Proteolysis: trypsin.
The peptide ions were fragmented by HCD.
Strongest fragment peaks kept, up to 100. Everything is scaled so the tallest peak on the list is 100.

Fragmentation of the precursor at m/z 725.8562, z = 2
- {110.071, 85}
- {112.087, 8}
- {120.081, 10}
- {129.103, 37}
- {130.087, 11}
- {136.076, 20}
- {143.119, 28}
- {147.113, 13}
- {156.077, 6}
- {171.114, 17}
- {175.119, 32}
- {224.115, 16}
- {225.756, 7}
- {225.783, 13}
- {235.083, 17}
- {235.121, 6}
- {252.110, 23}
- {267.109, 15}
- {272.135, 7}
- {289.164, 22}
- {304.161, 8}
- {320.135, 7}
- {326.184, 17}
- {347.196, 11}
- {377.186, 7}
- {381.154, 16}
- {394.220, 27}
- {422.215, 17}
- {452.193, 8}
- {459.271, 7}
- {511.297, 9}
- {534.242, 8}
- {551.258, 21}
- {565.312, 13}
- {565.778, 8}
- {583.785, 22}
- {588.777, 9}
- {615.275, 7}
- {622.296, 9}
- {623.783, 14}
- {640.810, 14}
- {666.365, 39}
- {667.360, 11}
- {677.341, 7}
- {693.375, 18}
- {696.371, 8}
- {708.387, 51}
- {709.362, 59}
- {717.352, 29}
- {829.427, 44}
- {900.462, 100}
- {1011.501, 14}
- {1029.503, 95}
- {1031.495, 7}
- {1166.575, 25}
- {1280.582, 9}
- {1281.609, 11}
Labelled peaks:
175.119,y1 +R
289.164,y3 +GG
565.312,y5 +YI
666.365,y6 +T
829.427,y7 +Y
900.462,y8 +A
1029.503,y9 +E
1166.575,y10 +H
583.785,y10++
640.810,y11++ +N
171.114,b2 +AV
422.215,b4 +NH
551.258,b5 +E
622.296,b6 +A
272.135,y3-NH3
1011.501,y9-H2O
143.119,a2
394.220,a4
717.352,precursor-NH3++
224.115,internal NH-CO
252.110,internal NH
267.109,internal HE
381.154,internal NHE
452.193,internal NHEA
110.071,imm H
112.087,imm R-NH3
136.076,imm Y
Potential peptides:
1. AVNHEAYTYIGGR: confident
Theoretical neutral mass: 1449.7001 Da | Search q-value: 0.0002 | Residues the ladder does not order: A1-V2, Y9-I10